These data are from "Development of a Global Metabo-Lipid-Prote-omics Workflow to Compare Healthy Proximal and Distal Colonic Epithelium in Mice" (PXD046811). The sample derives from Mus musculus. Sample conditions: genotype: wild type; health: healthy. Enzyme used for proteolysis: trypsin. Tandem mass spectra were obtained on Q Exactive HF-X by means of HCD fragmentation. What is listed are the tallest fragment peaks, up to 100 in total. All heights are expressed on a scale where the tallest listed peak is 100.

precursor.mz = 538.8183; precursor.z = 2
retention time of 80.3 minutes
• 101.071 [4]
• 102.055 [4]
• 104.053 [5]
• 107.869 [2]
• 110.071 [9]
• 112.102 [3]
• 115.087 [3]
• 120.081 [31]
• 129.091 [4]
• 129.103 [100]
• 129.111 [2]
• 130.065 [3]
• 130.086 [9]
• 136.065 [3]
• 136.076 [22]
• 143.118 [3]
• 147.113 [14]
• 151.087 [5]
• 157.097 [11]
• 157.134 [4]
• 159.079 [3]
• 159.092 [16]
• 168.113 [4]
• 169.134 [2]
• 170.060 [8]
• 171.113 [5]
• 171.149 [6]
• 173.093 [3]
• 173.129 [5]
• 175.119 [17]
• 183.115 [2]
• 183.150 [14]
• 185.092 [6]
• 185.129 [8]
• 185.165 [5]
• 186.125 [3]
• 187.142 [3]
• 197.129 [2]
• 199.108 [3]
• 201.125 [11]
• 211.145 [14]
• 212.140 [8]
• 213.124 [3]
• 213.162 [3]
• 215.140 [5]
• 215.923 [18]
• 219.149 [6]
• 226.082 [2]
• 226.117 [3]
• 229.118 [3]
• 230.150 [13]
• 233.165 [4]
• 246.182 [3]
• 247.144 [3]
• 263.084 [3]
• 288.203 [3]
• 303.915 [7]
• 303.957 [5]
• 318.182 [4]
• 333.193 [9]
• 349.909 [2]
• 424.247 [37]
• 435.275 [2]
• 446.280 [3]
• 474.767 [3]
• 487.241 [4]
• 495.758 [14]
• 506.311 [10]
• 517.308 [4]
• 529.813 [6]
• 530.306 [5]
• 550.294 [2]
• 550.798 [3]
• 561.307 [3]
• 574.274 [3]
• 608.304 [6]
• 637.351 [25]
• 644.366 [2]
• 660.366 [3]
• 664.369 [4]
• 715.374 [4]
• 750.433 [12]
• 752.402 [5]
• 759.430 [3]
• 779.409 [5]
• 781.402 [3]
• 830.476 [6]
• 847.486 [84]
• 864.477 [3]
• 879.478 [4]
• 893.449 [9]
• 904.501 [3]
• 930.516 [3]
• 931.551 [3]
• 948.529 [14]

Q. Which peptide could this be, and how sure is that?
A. KTPLMAFLR
Estimated confidence: 99%
Next best: -

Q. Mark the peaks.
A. 175.119 y1 | 288.203 y2 | 435.275 y3 | 506.311 y4 | 637.351 y5 | 750.433 y6 | 847.486 y7 | 424.247 y7++ | 948.529 y8 | 474.767 y8++ | 230.150 b2 | 930.516 y8-H2O | 212.140 b2-H2O | 213.124 b2-NH3 | 529.813 parent-H2O++ | 530.306 parent-NH3++ | 104.053 immonium M | 120.081 immonium F

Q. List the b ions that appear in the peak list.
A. b2.

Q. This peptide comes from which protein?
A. Breast carcinoma-amplified sequence 1 homolog (Bcas1, Q80YN3), residues 483 to 491.

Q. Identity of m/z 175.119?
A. What appears at m/z 175.119 is y1, namely the last residue (R), charge 1+.

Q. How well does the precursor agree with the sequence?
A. The expected m/z is 538.8179, making the error +0.8 ppm.